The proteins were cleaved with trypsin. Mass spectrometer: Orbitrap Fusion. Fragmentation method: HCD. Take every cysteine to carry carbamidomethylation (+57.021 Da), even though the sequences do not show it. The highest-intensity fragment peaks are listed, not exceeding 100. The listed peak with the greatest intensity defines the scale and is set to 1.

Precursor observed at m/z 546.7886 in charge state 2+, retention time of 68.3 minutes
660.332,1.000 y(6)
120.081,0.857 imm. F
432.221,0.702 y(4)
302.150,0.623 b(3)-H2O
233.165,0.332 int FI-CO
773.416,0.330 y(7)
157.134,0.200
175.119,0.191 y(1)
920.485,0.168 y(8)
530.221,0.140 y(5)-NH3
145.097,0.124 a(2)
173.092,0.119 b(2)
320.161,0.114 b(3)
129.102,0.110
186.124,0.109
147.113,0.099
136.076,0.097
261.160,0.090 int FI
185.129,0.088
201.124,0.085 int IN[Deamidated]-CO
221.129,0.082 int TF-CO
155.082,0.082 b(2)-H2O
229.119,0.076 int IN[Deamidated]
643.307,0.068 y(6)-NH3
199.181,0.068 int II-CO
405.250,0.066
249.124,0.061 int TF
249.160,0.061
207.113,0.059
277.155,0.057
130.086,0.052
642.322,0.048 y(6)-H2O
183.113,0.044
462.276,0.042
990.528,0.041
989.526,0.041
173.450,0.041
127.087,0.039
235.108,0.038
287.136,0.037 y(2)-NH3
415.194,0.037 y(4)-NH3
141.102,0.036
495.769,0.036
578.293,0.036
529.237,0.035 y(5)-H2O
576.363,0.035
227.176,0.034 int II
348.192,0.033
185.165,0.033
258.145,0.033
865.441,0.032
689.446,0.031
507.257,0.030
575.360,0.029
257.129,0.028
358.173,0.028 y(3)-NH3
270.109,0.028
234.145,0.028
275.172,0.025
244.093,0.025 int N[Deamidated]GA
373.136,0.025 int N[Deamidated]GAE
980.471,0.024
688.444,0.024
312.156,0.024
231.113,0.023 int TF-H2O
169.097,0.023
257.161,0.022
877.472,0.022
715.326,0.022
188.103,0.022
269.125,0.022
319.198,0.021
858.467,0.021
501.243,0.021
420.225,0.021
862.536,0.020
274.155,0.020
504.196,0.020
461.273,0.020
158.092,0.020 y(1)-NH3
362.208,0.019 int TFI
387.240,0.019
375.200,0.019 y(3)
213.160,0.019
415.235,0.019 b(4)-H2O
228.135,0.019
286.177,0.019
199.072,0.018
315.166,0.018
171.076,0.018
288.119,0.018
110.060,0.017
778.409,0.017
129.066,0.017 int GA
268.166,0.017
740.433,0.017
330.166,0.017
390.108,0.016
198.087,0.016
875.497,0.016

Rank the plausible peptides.
ATFIIN[Deamidated]GAER
Probability correct: 0.99

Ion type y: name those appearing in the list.
y1, y3, y4, y6, y7 and y8.

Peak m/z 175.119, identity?
The ion observed at m/z 175.119 is y(1). It represents the last residue (R), charge 1+.